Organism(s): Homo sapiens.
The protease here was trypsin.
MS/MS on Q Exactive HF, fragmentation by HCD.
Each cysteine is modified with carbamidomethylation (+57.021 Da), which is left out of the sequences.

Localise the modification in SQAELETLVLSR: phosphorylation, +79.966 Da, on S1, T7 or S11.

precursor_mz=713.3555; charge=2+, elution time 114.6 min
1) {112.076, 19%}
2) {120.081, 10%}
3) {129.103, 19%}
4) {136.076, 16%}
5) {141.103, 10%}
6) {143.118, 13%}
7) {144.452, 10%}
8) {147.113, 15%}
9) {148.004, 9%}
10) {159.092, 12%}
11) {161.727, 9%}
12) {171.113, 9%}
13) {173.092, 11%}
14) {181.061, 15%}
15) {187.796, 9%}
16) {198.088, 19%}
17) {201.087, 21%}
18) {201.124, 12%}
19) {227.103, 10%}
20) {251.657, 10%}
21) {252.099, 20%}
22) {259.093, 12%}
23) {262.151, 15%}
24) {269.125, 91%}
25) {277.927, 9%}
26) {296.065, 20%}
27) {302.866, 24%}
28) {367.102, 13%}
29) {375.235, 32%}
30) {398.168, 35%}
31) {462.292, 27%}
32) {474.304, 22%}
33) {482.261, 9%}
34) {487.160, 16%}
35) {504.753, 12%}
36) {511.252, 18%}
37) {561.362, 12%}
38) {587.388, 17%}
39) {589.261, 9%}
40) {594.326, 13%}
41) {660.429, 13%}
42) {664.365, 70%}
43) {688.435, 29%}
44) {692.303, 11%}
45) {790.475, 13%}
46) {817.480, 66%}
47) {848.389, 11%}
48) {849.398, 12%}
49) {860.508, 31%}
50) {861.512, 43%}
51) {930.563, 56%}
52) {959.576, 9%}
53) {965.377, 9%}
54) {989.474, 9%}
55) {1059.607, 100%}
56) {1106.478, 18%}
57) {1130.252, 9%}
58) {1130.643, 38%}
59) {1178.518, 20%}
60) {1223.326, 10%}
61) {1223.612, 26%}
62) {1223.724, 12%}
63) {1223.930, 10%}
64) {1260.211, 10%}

y7 at 817.480, y8 at 930.563 and y9 at 1059.607 can be explained by S1 but not by T7. The assignment to S1 agrees with y7 at 817.480, y8 at 930.563 and y9 at 1059.607, while the assignment to S11 does not. The location is S1: S(ph)QAELETLVLSR.

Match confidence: secure, 99%
Peak assignments: 173.092 (internal AE-CO) | 198.088 (b2-H3PO4) | 201.087 (internal AE) | 201.124 (internal LS) | 262.151 (y2) | 269.125 (b3-H3PO4) | 296.065 (b2) | 367.102 (b3) | 375.235 (y3) | 398.168 (b4-H3PO4) | 474.304 (y4) | 511.252 (b5-H3PO4) | 587.388 (y5) | 664.365 (parent-H3PO4++) | 688.435 (y6) | 817.480 (y7) | 930.563 (y8) | 1059.607 (y9) | 1130.643 (y10)